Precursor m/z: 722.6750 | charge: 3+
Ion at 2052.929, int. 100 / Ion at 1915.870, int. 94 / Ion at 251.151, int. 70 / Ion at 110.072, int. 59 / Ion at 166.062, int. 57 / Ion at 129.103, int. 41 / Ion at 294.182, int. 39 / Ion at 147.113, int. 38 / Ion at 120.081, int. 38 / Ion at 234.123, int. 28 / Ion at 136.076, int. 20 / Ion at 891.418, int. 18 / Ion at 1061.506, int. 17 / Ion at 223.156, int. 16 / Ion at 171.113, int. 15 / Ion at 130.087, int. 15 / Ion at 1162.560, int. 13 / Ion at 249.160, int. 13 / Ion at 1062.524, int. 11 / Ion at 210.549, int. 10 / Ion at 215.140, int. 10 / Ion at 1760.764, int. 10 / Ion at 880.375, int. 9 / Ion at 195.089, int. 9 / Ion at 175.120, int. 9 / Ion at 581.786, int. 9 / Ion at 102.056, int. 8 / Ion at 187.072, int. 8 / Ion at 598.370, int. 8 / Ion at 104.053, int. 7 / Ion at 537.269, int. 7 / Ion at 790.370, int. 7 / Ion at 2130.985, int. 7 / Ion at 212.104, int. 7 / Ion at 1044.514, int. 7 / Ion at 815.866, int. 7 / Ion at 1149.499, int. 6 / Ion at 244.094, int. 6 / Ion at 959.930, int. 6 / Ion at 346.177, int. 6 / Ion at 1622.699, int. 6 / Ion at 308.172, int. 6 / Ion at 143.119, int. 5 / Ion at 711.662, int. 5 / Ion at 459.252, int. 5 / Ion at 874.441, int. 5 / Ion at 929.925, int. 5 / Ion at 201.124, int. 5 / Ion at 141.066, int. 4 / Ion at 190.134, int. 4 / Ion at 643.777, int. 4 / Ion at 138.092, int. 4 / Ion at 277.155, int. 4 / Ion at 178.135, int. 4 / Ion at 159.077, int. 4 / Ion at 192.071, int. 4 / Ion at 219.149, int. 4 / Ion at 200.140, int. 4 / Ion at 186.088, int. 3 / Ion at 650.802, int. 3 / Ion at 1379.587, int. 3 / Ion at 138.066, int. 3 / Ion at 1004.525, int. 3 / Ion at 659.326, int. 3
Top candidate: IHGGMIQEDRFDVMNEFK (90%)
Mods: none
Formula: C94H144N26O29S2
Monoisotopic mass: 2165.0034 Da
Explained intensity: 59%
Bonds covered: 7 of 17
Protein: ATP-dependent RNA helicase DbpA (dbpA, P42305)
Protein positions: 270-287
Protein's organism: Bacillus subtilis
Precursor neutral mass: 2165.003 Da
Residues whose order the peaks leave open: G4-E8, D9-M14, N15-E16
Peak identities: y17+ (2052.929); y16+ (1915.870); b2+ (251.151); immonium H (110.072); y1-H2O+ (129.103); y2+ (294.182); y1+ (147.113); immonium F (120.081); a2+ (223.156); y1-NH3+ (130.087); int(HG) (195.089); immonium E (102.056); immonium M (104.053); y4+ (537.269); int(NE) (244.094); b3+ (308.172); y15++ (929.925); y2-NH3+ (277.155); y10++ (650.802)

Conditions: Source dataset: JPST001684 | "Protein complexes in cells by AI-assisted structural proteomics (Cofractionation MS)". The sample material stems from Bacillus subtilis subsp. subtilis str. 168. Sample details: strain: 168. Protein digestion was performed with trypsin. The experiment used Q Exactive as its mass spectrometer.